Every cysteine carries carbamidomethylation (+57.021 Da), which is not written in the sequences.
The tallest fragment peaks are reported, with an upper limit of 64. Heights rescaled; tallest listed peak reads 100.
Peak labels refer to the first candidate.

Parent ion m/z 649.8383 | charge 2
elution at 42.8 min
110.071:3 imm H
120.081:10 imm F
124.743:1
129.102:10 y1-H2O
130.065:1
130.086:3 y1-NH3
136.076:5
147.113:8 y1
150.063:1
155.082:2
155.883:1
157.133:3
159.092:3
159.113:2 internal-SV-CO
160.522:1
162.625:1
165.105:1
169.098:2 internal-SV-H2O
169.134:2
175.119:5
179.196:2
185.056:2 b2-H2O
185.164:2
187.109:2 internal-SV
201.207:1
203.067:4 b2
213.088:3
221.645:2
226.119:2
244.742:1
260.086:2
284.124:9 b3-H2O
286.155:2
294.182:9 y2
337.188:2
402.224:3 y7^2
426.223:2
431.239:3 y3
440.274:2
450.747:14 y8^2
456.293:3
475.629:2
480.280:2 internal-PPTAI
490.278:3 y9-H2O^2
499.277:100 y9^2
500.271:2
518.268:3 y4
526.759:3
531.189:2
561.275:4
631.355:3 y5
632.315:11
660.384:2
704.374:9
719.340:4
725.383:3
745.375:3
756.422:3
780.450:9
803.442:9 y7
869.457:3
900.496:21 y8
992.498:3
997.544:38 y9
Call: DSVPPTAISHFK
Certainty: 0.99
PTMs: none | Chemical formula: C59H91N15O18 | Theoretical neutral mass: 1297.6667 Da | Share of listed intensity explained: 69% | Bond coverage: 9 of 11 | From protein: Nucleolar RNA helicase 2 (DDX21, Q9NR30) | Organism: Homo sapiens | Observed mass: 1297.662 Da | Order taken from the database: D1-S2, T6-A7

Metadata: Material from Homo sapiens was analysed. The data were collected using HCD fragmentation.